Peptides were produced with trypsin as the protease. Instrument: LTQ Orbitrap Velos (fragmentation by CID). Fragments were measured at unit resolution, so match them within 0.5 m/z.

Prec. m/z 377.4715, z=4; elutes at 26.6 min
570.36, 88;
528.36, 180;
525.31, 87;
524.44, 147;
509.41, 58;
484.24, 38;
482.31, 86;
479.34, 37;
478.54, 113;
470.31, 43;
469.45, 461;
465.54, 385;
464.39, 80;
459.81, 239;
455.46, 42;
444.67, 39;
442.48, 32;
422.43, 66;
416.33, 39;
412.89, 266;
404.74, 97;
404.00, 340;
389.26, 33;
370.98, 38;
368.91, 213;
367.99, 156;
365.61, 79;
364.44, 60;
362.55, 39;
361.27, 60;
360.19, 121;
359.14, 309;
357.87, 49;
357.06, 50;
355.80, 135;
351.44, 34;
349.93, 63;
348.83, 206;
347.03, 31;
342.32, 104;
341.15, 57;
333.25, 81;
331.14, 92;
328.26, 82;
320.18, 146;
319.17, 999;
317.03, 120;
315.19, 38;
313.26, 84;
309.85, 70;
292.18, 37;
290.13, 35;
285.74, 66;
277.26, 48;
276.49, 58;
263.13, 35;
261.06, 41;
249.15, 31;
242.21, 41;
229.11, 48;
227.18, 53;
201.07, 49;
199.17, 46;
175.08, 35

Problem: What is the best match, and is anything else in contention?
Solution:
1. LKEAQIQLVHAEK 99%

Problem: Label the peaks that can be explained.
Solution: 242.21 [b2]; 342.32 [b6++]; 348.83 [y6++]; 412.89 [y7++]; 465.54 [y12+++]; 469.45 [y8++]; 484.24 [y4]; 570.36 [b5]